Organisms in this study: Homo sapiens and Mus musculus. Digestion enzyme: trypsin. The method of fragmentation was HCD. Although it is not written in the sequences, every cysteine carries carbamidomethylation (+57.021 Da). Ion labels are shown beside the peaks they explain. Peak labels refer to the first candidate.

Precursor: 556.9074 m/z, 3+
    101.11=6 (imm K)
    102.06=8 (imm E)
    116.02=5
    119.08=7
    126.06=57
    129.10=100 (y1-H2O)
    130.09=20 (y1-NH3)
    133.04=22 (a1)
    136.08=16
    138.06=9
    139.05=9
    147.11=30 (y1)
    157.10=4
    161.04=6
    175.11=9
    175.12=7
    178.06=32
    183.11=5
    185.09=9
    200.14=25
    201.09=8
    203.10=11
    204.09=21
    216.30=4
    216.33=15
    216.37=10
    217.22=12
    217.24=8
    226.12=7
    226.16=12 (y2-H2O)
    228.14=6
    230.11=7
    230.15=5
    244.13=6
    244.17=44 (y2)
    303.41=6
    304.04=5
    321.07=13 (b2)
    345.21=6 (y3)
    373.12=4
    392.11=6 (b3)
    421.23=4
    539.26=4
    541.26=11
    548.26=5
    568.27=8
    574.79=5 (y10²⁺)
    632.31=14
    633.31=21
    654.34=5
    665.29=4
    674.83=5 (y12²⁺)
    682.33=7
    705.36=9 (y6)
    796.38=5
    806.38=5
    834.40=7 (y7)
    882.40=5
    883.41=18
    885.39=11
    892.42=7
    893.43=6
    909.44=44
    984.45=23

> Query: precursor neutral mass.
In daltons, 1667.700, from (m/z − 1.00728) × 3.

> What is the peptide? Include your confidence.
CCAEADKESCLTPK (secure, 99%)

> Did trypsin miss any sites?
1 (after K7).

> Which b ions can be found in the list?
b2 and b3.

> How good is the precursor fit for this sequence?
Theory gives m/z 556.9057; the error is then +3.0 ppm.

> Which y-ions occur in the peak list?
y1, y2, y3, y6, y7, y10 and y12.